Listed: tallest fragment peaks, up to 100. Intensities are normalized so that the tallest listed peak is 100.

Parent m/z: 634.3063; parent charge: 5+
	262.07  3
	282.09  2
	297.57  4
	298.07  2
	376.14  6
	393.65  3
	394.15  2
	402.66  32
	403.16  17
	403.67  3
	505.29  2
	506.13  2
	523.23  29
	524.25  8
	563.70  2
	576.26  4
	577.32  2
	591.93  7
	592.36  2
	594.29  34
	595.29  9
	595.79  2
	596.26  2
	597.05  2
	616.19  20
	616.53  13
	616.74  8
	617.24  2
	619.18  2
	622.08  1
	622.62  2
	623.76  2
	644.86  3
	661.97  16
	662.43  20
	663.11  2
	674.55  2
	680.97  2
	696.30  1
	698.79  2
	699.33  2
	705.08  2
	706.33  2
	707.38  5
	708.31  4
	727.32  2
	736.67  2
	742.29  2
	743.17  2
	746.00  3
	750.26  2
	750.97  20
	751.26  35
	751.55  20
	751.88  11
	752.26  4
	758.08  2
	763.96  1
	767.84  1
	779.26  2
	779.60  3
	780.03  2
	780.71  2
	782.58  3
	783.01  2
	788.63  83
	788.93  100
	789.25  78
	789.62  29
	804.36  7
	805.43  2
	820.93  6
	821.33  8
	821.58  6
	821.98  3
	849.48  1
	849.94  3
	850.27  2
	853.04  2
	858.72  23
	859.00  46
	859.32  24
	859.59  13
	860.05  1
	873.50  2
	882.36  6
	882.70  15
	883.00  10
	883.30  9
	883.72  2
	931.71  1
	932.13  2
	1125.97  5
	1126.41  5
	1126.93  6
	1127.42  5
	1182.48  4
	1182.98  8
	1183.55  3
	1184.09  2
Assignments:
376.14,y3
402.66,y7^2
523.23,y4
524.25,y4 M+1
594.29,y5
595.29,y5 M+1
707.38,y6
750.97,b20^3
779.60,y14^2
788.63,b21^3
804.36,y7
858.72,b23^3
859.32,y15^2
Assignment: VAAEDWKKGETFSC[Carbamidomethyl]M[Oxidation]VGHEALPLAFTQK at M+1
Conf.: likely
Observed mass: 3166.495 Da (M+1 peak)

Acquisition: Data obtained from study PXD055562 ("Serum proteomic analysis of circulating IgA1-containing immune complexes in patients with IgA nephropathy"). Organism(s): Homo sapiens. The study asks which serum proteins travel with IgA1 in circulating immune complexes in IgA nephropathy. Serum IgA1 from patients and healthy controls was purified and separated by size exclusion chromatography into three molecular forms: immune complexes, polymeric IgA1 and monomeric IgA1. Each form was proteolytically digested and its proteome profiled by LC-MS. Protein digestion was performed with trypsin. Fragmentation by CID; spectra measured on LTQ Orbitrap Velos. Fragment m/z values are accurate only to about 0.5.